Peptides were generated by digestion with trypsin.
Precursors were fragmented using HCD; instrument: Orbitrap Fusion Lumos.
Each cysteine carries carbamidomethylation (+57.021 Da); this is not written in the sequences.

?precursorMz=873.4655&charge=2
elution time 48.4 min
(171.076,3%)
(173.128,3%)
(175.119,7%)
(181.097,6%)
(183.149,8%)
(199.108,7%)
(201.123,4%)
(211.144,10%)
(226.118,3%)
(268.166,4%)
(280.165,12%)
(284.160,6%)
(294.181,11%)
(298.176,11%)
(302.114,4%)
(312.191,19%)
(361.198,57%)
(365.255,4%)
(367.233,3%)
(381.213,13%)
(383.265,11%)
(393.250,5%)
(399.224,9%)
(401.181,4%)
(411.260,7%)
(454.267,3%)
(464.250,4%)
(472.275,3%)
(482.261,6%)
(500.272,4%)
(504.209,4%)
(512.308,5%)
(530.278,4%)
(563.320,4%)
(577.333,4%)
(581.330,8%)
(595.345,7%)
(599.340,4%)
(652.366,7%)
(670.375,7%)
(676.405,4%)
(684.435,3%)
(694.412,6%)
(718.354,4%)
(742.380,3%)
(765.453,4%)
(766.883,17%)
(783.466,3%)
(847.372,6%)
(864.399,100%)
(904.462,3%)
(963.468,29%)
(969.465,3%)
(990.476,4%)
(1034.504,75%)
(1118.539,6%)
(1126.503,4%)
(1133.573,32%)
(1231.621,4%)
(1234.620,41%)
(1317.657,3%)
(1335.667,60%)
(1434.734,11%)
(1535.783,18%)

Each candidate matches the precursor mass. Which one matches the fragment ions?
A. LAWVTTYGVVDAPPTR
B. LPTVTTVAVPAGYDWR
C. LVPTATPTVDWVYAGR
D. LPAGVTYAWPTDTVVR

B; LPTVTTVAVPAGYDWR.

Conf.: 0.99
Peak annotations: 175.119: y1 | 361.198: y2 | 864.399: y7 | 963.468: y8 | 1034.504: y9 | 1133.573: y10 | 1234.620: y11 | 1335.667: y12 | 1434.734: y13 | 1535.783: y14 | 211.144: b2 | 312.191: b3 | 411.260: b4 | 512.308: b5 | 783.466: b8 | 847.372: y7-NH3 | 1317.657: y12-H2O | 294.181: b3-H2O | 393.250: b4-H2O | 595.345: b6-H2O | 694.412: b7-H2O | 765.453: b8-H2O | 183.149: a2 | 383.265: a4 | 173.128: int. TV-CO | 181.097: int. PT-H2O | 199.108: int. PT | 201.123: int. TV | 226.118: int. PAG | 268.166: int. AVP | 280.165: int. PTV-H2O | 298.176: int. PTV | 302.114: int. DW | 367.233: int. VAVP | 399.224: int. PTVT | 500.272: int. PTVTT | 504.209: int. PAGYD | 599.340: int. PTVTTV